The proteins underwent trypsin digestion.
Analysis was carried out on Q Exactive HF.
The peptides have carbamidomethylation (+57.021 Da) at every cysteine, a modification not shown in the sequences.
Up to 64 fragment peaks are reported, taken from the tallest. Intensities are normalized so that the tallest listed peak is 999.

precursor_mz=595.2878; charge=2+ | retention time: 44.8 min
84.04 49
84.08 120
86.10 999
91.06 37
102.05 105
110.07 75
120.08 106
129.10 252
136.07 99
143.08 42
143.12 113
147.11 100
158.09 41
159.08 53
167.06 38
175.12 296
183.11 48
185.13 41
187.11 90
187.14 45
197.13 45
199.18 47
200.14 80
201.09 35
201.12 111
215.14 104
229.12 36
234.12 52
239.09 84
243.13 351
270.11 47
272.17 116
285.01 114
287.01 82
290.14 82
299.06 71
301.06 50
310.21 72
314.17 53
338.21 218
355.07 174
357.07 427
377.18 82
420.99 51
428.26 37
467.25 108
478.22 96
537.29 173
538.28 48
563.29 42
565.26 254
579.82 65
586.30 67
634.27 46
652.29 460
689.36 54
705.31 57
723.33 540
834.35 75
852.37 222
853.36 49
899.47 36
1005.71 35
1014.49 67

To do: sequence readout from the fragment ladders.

In neutral form, the 2+ precursor at m/z 595.2878 has a mass of 1188.561 Da.

y ladder as read from the C-terminus, with water plus a proton (19.018) as the base:
y1 175.12: +156.10 = R
y2 290.14: +115.02 = D
y3 377.18: +87.04 = S
y4 478.22: +101.04 = T
y5 565.26: +87.04 = S
y6 652.29: +87.03 = S
y7 723.33: +71.04 = A
y8 852.37: +129.04 = E
From the final y ion to the whole peptide (MH+): 337.20 = an unassigned stretch

For the b series, read from the N-terminus and start from a proton (1.007):
b ion 338.21: +337.20 = an unassigned stretch
b ion 467.25: +129.04 = E

The steps fix [gap 337.20]EASSTSDR, where a mass stands for residues that they leave open.

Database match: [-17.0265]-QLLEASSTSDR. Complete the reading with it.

337.20 Da is [-17.0265]-QLL, whose residues add up to 337.200.
The peptide's calculated mass is 1188.562 Da.

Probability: 99%
Labelled peaks: 175.12 [y1 +R], 290.14 [y2 +D], 377.18 [y3 +S], 478.22 [y4 +T], 565.26 [y5 +S], 652.29 [y6 +S], 723.33 [y7 +A], 852.37 [y8 +E], 338.21 [b3 +[-17.0265]-QLL], 467.25 [b4 +E], 158.09 [y1-17], 634.27 [y6-18], 705.31 [y7-18], 834.35 [y8-18], 84.04 [a1], 197.13 [a2], 310.21 [a3], 159.08 [int(AS)], 201.09 [int(EA)], 215.14 [int(LE-28)], 243.13 [int(LE)], 314.17 [int(LEA)], 86.10 [Imm-L/I], 102.05 [Imm-E]